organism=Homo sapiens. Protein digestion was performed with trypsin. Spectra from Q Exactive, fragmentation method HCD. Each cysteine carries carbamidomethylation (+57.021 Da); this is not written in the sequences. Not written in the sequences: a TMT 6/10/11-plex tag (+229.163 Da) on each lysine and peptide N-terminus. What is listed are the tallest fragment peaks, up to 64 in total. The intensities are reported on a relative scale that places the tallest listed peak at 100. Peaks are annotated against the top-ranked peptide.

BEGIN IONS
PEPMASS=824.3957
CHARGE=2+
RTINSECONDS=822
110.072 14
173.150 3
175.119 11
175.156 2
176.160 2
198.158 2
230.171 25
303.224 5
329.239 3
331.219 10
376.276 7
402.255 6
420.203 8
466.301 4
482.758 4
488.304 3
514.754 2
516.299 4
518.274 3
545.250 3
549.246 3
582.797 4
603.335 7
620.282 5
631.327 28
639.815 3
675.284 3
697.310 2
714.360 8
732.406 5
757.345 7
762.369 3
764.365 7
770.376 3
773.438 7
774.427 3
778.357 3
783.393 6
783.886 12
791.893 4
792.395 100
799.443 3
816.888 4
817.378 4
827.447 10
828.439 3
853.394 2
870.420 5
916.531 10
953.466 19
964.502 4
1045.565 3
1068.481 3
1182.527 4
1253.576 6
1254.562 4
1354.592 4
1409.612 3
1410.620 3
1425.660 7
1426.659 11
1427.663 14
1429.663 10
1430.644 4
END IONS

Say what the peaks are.
110.072: immonium H
175.119: y1
230.171: intact tag
303.224: a1
331.219: b1
402.255: b2
420.203: y3
488.304: a3
514.754: b7^2
516.299: b3
549.246: y4
620.282: y5
631.327: b4
714.360: b5-CH4SO
757.345: y6
778.357: b5
792.395: precursor-CH4SO^2
827.447: b6-CH4SO
853.394: y7-NH3
870.420: y7
953.466: y8-CH4SO
964.502: b7-CH4SO
1182.527: y10-CH4SO
1253.576: y11-CH4SO

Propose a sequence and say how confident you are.
TANDM[Oxidation]IHAENMR [secure, 99%]